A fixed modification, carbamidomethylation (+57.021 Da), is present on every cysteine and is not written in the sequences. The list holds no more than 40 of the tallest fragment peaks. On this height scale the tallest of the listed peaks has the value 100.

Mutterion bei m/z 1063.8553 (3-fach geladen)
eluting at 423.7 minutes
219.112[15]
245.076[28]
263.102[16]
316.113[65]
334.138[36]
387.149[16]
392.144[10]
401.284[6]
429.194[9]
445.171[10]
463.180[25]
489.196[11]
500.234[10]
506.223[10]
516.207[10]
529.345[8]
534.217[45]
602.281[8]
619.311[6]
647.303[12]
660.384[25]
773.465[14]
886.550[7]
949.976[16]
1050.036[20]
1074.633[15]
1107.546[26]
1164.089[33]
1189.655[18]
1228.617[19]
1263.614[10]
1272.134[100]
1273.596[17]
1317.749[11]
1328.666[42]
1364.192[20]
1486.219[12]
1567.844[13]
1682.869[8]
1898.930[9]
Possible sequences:
* AFDEAISELDSLSEDSYKDSTLIMQLLR (99%)
Elemental formula: C138H221N33O51S
Error: +0.2 ppm
Share of listed intensity explained: 94%
Backbone bonds with an ion: 20 of 27
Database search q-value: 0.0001
Neutral mass: 3188.544 Da
Order taken from the database: A1-F2, S11-L12, S13-E14, S16-Y17, S20-T21, L26-R28
Peak labels: 1272.134 (y22 2+) | 316.113 (int. DEA) | 534.217 (b5) | 1328.666 (y23 2+) | 334.138 (b3) | 1164.089 (y20 2+) | 245.076 (int. DE) | 1107.546 (y19 2+) | 463.180 (b4) | 660.384 (y5) | 1050.036 (y18 2+) | 1364.192 (y24 2+) | 1228.617 (y21 2+) | 1189.655 (y10) | 1273.596 (b12-H2O) | 263.102 (int. FD) | 949.976 (y16 2+) | 219.112 (b2) | 1074.633 (y9) | 773.465 (y6) | 1567.844 (y13) | 647.303 (b6) | 1486.219 (y26 2+) | 1317.749 (y11) | 506.223 (a5) | 516.207 (b5-H2O) | 1263.614 (y22-NH3 2+) | 445.171 (b4-H2O) | 392.144 (int. FDE) | 1898.930 (y16) | 429.194 (int. DEAI) | 1682.869 (y14) | 529.345 (y4) | 886.550 (y7) | 401.284 (y3)

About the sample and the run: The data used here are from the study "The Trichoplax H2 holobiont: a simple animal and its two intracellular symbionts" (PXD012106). This sample is of Trichoplax sp. H2 origin. The sample: material: whole animals. The protease used was trypsin. Fragmentation by HCD; spectra measured on Q Exactive.